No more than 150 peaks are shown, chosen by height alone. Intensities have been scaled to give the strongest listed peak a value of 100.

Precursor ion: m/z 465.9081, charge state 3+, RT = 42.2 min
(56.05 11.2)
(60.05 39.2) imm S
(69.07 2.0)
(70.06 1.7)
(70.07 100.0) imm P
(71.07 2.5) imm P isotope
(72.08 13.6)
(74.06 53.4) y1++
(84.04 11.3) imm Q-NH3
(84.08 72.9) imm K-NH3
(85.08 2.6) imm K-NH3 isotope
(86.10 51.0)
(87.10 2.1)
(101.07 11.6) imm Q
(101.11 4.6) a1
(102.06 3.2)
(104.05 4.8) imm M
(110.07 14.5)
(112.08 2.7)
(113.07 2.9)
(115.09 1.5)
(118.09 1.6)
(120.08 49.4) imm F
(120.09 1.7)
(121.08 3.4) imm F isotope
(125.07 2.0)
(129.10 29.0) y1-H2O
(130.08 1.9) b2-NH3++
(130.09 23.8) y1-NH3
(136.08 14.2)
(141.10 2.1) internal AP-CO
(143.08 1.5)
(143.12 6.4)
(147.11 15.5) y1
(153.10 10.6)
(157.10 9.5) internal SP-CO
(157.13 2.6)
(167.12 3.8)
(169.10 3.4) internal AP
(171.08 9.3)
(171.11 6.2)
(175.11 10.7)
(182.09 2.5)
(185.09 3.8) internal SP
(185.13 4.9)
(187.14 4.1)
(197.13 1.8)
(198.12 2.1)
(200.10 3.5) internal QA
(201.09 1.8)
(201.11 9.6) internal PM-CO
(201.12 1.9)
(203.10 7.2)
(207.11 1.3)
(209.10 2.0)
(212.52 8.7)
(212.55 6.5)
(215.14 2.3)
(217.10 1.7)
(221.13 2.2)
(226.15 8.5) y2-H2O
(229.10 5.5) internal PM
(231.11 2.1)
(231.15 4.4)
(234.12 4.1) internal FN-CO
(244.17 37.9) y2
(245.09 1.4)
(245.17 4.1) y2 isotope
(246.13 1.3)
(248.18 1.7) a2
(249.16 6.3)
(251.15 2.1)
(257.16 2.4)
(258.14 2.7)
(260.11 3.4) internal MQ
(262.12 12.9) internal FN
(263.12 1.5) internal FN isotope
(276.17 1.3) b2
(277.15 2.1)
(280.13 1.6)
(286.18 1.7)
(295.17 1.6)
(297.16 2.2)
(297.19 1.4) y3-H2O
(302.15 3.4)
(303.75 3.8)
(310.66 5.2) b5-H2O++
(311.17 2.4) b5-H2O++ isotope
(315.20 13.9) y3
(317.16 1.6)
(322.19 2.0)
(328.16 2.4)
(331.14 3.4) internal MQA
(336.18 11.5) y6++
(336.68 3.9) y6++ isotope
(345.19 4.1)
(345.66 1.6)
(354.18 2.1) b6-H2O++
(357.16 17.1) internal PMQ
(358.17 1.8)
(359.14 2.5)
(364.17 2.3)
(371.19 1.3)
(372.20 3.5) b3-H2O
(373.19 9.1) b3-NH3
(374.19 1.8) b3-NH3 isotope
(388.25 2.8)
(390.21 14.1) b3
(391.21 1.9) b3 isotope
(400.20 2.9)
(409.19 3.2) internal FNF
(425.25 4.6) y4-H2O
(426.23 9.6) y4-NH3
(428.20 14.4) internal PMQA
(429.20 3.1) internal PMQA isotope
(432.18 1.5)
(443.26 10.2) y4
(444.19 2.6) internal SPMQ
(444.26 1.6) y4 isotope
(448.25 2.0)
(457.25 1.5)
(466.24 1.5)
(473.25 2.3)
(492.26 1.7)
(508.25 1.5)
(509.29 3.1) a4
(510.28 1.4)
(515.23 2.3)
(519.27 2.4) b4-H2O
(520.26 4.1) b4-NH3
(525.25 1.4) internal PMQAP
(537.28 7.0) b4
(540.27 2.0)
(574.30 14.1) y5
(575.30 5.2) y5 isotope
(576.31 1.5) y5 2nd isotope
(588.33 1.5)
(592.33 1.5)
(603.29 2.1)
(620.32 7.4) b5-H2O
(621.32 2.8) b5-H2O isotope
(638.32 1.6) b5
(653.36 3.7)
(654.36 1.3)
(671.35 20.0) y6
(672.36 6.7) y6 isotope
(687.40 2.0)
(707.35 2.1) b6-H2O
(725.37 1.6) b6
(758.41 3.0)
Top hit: KFNFTSPMQAPK
Conf.: high, 99%
Elemental formula: C64H98N16O17S
Theoretical neutral mass: 1394.7017 Da
Precursor mass error: +0.6 ppm
Backbone bonds with an ion: 10 of 11
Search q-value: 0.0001
Protein: Large ribosomal subunit protein uL5 (rplE, A0A3F3HBK9)
Protein positions: 20-31

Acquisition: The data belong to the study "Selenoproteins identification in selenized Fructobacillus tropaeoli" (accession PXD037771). The specimen is from Fructobacillus tropaeoli. Conditions of this sample: strain: CRL 2034; material: cell-free extract; medium: MRSf; time: 24 h growth; extract: size-exclusion chromatography selenium peak fraction, trypsin digest. Peptides were produced with trypsin as the protease. The instrument was Q Exactive HF, and the fragmentation method was HCD.